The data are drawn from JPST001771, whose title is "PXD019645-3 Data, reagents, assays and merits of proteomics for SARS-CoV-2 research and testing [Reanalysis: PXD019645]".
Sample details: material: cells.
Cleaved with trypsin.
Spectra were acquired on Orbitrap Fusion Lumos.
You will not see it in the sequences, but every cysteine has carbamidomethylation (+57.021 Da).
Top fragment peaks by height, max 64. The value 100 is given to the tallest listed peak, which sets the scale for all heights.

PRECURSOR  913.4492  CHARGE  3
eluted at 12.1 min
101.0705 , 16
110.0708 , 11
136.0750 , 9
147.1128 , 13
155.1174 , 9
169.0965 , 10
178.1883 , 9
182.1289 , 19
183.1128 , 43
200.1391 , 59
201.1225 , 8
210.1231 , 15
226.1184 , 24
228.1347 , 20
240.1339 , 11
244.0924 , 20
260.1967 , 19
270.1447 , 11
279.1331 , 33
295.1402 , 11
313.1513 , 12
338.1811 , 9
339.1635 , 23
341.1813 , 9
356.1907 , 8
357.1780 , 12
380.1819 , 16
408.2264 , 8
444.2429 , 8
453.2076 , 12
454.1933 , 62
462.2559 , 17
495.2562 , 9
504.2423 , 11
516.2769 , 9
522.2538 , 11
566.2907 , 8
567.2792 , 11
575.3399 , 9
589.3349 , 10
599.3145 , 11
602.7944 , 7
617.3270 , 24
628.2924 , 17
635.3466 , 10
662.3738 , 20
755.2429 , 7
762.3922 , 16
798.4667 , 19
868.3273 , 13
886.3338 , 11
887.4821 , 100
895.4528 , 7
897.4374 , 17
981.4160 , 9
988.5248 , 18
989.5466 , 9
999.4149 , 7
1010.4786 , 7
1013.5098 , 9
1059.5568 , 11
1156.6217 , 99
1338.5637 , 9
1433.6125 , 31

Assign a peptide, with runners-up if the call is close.
1) QVQDLLSEDHGCSLPATPQSISDLK 99%

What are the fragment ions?
887.4821 y8, 1156.6217 y11, 454.1933 b4-NH3, 200.1391 a2, 183.1128 LS-H2O internal, 226.1184 PQ internal, 339.1635 b3-NH3, 244.0924 QD internal, 662.3738 y6, 228.1347 b2, 260.1967 y2, 988.5248 y9, 462.2559 y4, 628.2924 PQSISD internal, 101.0705 a1, 210.1231 b2-H2O, 147.1128 y1, 357.1780 QDL internal, 313.1513 PQS internal, 453.2076 b4-H2O, 567.2792 b5-NH3, 110.0708 immonium H, 295.1402 PQS-H2O internal, 1059.5568 y10, 270.1447 PAT internal, 169.0965 PA internal, 635.3466 y12^2, 338.1811 b3-H2O, 495.2562 PATPQ internal, 575.3399 y5, 356.1907 b3, 566.2907 b5-H2O, 444.2429 y8^2, 201.1225 LS internal, 895.4528 b8-H2O, 1010.4786 b9-H2O

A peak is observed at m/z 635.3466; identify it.
Assignment for m/z 635.3466: y12^2, i.e. the last 12 residues (LPATPQSISDLK), charge 2+.

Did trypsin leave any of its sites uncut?
No missed cleavages.

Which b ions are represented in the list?
b2 and b3.